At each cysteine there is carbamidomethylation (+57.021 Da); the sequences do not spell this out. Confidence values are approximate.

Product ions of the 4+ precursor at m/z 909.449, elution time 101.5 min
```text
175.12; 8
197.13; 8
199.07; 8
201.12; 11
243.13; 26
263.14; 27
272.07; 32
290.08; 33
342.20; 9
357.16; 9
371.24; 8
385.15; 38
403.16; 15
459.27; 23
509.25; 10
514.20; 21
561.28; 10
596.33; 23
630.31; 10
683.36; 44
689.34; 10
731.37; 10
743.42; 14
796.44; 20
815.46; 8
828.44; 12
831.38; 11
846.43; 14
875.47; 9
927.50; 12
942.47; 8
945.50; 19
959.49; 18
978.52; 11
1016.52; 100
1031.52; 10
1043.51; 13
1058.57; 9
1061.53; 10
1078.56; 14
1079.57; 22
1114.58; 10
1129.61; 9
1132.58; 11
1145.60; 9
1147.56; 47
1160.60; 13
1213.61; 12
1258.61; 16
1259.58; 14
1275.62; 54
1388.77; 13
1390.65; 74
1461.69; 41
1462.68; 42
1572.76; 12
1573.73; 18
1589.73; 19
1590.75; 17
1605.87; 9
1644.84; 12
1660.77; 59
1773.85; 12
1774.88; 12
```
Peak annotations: 175.12 y1, 459.27 y4, 596.33 y5, 683.36 y6, 796.44 y7, 1016.52 y9, 1147.56 y10, 1275.62 y11, 1461.69 y13, 1589.73 y14, 1660.77 y15, 1773.85 y16, 1079.57 y20++, 959.49 y28+++, 290.08 b2, 403.16 b3, 1390.65 b14, 1590.75 b16, 942.47 y8-NH3, 1258.61 y11-NH3, 272.07 b2-H2O, 385.15 b3-H2O, 514.20 b4-H2O, 1572.76 b16-H2O, 1078.56 b22-H2O++, 201.12 internal-SL, 243.13 internal-LE, 342.20 internal-LEV, 1462.68 y13 M+1
Leading candidate: ECLEVAGASPPHAASLATVLAQADQMGYLSHGLNR
Certainty: confident, 99%
Alternative assignments: none close
Formula: C155H248N46O51S2; Backbone bonds with an ion: 18 of 34; From protein: Malate dehydrogenase (g.14850, A0A1B6EZH5); Residues: 15-49; Precursor neutral mass: 3633.767 Da

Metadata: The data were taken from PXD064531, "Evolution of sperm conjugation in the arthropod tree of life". Conditions of this sample: organism: Cuerna striata; material: spermatostyles (pooled from several males); extract: SDS-PAGE gel slice, in-gel tryptic digest; fraction: gel slice 2. Proteins were digested with trypsin. Spectrometer: Orbitrap Fusion Lumos.